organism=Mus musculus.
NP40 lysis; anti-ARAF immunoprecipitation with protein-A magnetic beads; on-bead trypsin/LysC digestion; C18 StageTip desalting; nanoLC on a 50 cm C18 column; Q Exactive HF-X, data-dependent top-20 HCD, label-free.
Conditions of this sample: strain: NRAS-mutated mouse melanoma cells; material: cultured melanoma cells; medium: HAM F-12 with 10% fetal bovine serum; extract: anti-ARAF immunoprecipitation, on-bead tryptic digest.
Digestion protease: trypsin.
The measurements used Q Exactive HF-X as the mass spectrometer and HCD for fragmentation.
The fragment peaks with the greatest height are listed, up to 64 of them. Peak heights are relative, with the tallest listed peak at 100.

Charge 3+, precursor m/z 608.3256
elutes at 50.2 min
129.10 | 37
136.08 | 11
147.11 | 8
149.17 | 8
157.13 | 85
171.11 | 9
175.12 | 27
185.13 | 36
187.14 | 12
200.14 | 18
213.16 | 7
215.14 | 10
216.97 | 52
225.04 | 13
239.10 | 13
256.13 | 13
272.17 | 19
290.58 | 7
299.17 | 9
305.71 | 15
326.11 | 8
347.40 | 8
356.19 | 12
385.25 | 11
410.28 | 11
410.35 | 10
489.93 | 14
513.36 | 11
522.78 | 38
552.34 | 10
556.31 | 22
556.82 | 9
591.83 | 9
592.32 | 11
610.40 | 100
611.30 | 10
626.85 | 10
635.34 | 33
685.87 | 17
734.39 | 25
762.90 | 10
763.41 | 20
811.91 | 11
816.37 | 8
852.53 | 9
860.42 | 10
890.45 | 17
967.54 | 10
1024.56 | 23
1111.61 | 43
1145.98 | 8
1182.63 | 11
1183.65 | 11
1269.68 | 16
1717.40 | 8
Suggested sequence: AINGPTSASGDEIPKLPR 99%
Chemical formula: C78H131N23O27
Cleavages seen: 15 of 17
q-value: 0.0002
Protein: RNA-binding protein FXR1 (Fxr1, Q61584)
Position in protein: 635-652
Species: Mus musculus
Precursor neutral mass: 1821.955 Da
Peaks accounted for:
129.10 | 37 [?]
136.08 | 11 [?]
147.11 | 8 [?]
149.17 | 8 [?]
157.13 | 85 [a2]
171.11 | 9 [?]
175.12 | 27 [y1]
185.13 | 36 [b2]
187.14 | 12 [?]
200.14 | 18 [?]
213.16 | 7 [?]
215.14 | 10 [?]
216.97 | 52 [?]
225.04 | 13 [?]
239.10 | 13 [?]
256.13 | 13 [int. GPT]
272.17 | 19 [y2]
290.58 | 7 [?]
299.17 | 9 [b3]
305.71 | 15 [y5++]
326.11 | 8 [?]
347.40 | 8 [?]
356.19 | 12 [b4]
385.25 | 11 [y3]
410.28 | 11 [?]
410.35 | 10 [?]
489.93 | 14 [?]
513.36 | 11 [y4]
522.78 | 38 [?]
552.34 | 10 [?]
556.31 | 22 [y10++]
556.82 | 9 [?]
591.83 | 9 [y11++]
592.32 | 11 [?]
610.40 | 100 [y5]
611.30 | 10 [?]
626.85 | 10 [?]
635.34 | 33 [y12++]
685.87 | 17 [y13++]
734.39 | 25 [y14++]
762.90 | 10 [y15++]
763.41 | 20 [?]
811.91 | 11 [?]
816.37 | 8 [?]
852.53 | 9 [y7]
860.42 | 10 [?]
890.45 | 17 [?]
967.54 | 10 [y8]
1024.56 | 23 [y9]
1111.61 | 43 [y10]
1145.98 | 8 [?]
1182.63 | 11 [y11]
1183.65 | 11 [?]
1269.68 | 16 [y12]
1717.40 | 8 [?]